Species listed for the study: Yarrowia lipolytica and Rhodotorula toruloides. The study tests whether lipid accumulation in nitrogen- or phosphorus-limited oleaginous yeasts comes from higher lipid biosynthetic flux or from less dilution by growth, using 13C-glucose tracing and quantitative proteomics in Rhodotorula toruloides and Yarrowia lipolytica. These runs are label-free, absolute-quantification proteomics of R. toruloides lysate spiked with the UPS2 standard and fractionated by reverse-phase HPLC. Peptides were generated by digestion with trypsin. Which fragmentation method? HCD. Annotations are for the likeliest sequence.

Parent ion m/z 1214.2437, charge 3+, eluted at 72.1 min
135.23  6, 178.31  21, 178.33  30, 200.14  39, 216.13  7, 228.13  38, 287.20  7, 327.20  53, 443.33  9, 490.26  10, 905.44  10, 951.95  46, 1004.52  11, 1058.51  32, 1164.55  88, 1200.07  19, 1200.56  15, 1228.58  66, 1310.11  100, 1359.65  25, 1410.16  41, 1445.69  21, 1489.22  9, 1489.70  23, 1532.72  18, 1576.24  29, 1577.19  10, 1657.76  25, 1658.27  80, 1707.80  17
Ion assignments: 951.95 = y16++, 1058.51 = y18++ +NV, 1164.55 = y20++ +PD, 1200.07 = y21++ +A, 1228.58 = y22++ +G, 1310.11 = y23++ +Y, 1359.65 = y24++ +V, 1410.16 = y25++ +T, 1445.69 = y26++ +A, 1489.22 = y27++ +S, 1532.72 = y28++ +S, 1576.24 = y29++ +S, 1657.76 = y30++ +Y, 228.13 = b2+ +NL, 327.20 = b3+ +V, 490.26 = b4+ +Y, 905.44 = b9-H2O+, 1004.52 = b10-H2O+, 200.14 = a2+, 1658.27 = y30++ 13C
Candidate: NLVYSSSATVYGAPDNVPISESSPLRPESC(nem)YGR
P(correct): 90%
Other possibilities: nothing close
Mods: N-ethylmaleimide on C30
Elemental formula: C158H242N42O55S
Mass error: -1.6 ppm
Intensity explained: 84%
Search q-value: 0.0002
Protein: UDP-glucose 4-epimerase (FGENESH: predicted gene_1.533, A0A0K3C7N3)
Residues: 142-174
Residues the ladder does not order: N1-L2, P14-D15, N16-V17, P18-R33